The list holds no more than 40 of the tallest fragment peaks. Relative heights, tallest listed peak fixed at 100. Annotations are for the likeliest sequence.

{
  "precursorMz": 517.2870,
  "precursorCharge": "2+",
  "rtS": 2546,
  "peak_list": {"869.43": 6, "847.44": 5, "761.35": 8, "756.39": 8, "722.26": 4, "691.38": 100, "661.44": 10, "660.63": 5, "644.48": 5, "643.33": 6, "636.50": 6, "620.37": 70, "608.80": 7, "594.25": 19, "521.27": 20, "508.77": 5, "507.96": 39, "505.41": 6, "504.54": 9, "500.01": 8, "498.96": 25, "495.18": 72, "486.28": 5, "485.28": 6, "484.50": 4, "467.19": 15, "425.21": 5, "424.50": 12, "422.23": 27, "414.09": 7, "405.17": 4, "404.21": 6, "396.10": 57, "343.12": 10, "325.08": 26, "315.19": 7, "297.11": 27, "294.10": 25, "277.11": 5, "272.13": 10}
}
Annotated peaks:
277.11  y(2)-NH3
294.10  y(2)
315.19  a(4)
325.08  b(4)-H2O
343.12  b(4)
396.10  y(7)++ or b(5)-H2O
404.21  y(3)-H2O
414.09  b(5)
422.23  y(3)
424.50  y(8)++
485.28  a(6)
495.18  b(6)-H2O
507.96  p-H2O++
521.27  y(4)
594.25  b(7)-H2O
620.37  y(5)
691.38  y(6)
722.26  b(8)-H2O
847.44  y(8)
869.43  b(9)-H2O
Match: EGGVAVVQFK
How sure: firm
Could also be: n/a
Mods: none; Formula: C47H76N12O14; Calculated monoisotopic mass: 1032.5604 Da; Precursor error: -0.9 ppm; Explained intensity: 75%; Bond coverage: 6 of 9; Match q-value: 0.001; Neutral mass: 1032.559 Da; Residues whose order the peaks leave open: E1-G2, G3-V4, F9-K10

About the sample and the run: The proteins underwent trypsin digestion. Fragment spectra were generated by CID and measured on LTQ Orbitrap Velos. Low-resolution MS/MS; allow 0.5 m/z on fragment masses.